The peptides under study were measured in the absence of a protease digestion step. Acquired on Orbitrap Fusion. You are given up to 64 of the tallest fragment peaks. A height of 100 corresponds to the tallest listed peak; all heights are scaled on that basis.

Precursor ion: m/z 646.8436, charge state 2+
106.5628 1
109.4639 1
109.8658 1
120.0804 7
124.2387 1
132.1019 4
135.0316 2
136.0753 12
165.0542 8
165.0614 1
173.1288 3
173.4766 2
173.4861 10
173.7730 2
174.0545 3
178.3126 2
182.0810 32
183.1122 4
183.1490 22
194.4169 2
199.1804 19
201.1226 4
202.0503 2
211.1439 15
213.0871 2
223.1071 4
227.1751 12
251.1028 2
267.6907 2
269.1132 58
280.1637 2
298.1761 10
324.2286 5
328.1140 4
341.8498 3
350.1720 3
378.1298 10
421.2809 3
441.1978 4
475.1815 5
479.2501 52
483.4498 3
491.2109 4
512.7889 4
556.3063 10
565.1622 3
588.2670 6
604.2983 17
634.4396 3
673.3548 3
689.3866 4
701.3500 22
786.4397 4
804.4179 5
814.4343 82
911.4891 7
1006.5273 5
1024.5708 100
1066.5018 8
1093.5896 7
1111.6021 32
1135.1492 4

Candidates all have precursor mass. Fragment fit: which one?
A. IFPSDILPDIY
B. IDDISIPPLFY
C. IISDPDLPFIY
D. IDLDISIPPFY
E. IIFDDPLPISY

Answer: E
Count the b and y ions that match: 4 for A, 2 for B, 4 for C, 2 for D and 13 for E.

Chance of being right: 99%
Fragment annotation:
y1: 182.0810
y2: 269.1132
y4: 479.2501
y6: 689.3866
y7: 804.4179
y9: 1066.5018
b2: 227.1751
b5: 604.2983
b6: 701.3500
b7: 814.4343
b8: 911.4891
b9: 1024.5708
b10: 1111.6021
y2-H2O: 251.1028
b10-H2O: 1093.5896
a2: 199.1804
a6: 673.3548
a7: 786.4397
IS-CO internal: 173.1288
IS-H2O internal: 183.1122
PL-CO internal: 183.1490
IS internal: 201.1226
PL internal: 211.1439
DP internal: 213.0871
PIS-H2O internal: 280.1637
PIS internal: 298.1761
LPI internal: 324.2286
DDP internal: 328.1140
FDD internal: 378.1298
PLPI internal: 421.2809
DDPL internal: 441.1978
FDDP internal: 475.1815
IFDD internal: 491.2109
imm. F: 120.0804
imm. Y: 136.0753